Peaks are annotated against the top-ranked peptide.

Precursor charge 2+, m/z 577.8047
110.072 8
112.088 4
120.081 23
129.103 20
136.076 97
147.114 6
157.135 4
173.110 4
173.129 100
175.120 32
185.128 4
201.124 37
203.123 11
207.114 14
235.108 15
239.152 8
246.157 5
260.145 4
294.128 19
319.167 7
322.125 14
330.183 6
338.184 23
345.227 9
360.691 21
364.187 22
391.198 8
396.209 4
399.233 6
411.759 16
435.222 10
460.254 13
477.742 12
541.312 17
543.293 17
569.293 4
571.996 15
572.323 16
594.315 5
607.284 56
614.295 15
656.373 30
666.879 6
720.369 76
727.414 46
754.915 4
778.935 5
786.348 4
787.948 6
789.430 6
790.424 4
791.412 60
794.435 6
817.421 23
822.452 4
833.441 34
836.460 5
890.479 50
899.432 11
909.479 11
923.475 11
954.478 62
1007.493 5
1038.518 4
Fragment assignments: 175.120 is y1 +R, 246.157 is y2 +A, 345.227 is y3 +V, 460.254 is y4 +D, 607.284 is y5 +M[Oxidation], 720.369 is y6 +I, 360.691 is y6^2+, 791.412 is y7 +A, 396.209 is y7^2+, 954.478 is y8 +Y, 477.742 is y8^2+, 201.124 is b2 +SL, 364.187 is b3 +Y, 435.222 is b4 +A, 543.293 is y5-CH4SO, 656.373 is y6-CH4SO, 727.414 is y7-CH4SO, 890.479 is y8-CH4SO, 173.129 is a2, 157.135 is internal-AI-CO, 185.128 is internal-AI, 207.114 is internal-YA-CO, 235.108 is internal-YA, 112.088 is immonium R-NH3, 136.076 is immonium Y
ID: SLYAIM[Oxidation]DVAR
Posterior probability: 99%
Other possibilities: -
Elemental formula: C50H83N13O16S | Monoisotopic mass: 1153.5801 Da | Error: +12.7 ppm | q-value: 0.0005 | Protein's organism: Acididesulfobacillus acetoxydans | Observed mass: 1153.595 Da
Probable co-eluting peptide: VRLGDFEYR, 2+, precursor 577.80. Ions: 338.184 is y2, 541.312 is b5, 614.295 is y4, 786.348 is y6, 817.421 is b7, 899.432 is y7

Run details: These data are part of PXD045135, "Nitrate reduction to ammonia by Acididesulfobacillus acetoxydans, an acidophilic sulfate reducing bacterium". Sample origin: Acididesulfobacillus acetoxydans. Sample conditions: strain: DSM 29876; material: cells; medium: anoxic basal medium with glycerol and yeast extract; time: mid-exponential phase; treatment: nitrate as electron acceptor (20 mM nitrate). Cleaved with trypsin. Measured on Orbitrap Exploris 480 (HCD).